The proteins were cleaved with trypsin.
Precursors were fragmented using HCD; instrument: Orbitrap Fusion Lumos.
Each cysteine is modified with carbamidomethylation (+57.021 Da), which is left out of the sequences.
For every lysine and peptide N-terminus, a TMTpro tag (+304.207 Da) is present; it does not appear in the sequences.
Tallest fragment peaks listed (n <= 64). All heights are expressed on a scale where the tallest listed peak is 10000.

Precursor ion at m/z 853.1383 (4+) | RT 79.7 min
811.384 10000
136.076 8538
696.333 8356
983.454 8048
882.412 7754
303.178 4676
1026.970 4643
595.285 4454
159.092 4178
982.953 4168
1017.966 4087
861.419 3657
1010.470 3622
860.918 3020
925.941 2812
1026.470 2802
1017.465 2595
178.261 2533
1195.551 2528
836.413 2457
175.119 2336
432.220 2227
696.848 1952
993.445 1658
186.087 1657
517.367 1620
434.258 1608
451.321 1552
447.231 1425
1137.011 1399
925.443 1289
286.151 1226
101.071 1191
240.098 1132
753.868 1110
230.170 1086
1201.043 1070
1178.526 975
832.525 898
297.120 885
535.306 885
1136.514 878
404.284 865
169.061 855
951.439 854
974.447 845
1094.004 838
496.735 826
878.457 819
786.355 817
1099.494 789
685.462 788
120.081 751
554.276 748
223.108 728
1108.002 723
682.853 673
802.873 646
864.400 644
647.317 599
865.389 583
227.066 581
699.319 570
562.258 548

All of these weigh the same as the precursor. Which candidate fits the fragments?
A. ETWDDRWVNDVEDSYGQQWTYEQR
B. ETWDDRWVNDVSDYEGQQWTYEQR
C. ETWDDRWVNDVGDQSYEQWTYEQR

A; ETWDDRWVNDVEDSYGQQWTYEQR. Looking at matched b and y ions, we get 23 for A, 20 for B and 17 for C.

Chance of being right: 99%
Interpreted peaks: {"175.119": "y1", "303.178": "y2", "432.220": "y3", "595.285": "y4", "696.333": "y5", "882.412": "y6", "1010.470": "y7", "1195.551": "y9", "434.258": "b1", "535.306": "b2", "836.413": "b4", "951.439": "b5", "554.276": "b6^2", "647.317": "b7^2", "696.848": "b8^2", "753.868": "b9^2", "811.384": "b10^2", "860.918": "b11^2", "925.443": "b12^2", "982.953": "b13^2", "1026.470": "b14^2", "1108.002": "b15^2", "1136.514": "b16^2", "286.151": "y2-NH3", "864.400": "y6-H2O", "865.389": "y6-NH3", "993.445": "y7-NH3", "496.735": "y7-H2O^2", "1178.526": "y9-NH3", "802.873": "b10-NH3^2", "974.447": "b13-NH3^2", "1017.465": "b14-H2O^2", "1099.494": "b15-NH3^2", "186.087": "int GQ", "101.071": "Imm-Q", "136.076": "Imm-Y", "159.092": "Imm-W", "861.419": "b11^2+i", "925.941": "b12^2+i", "983.454": "b13^2+i", "1017.966": "b14-H2O^2+i", "1026.970": "b14^2+i", "1137.011": "b16^2+i"}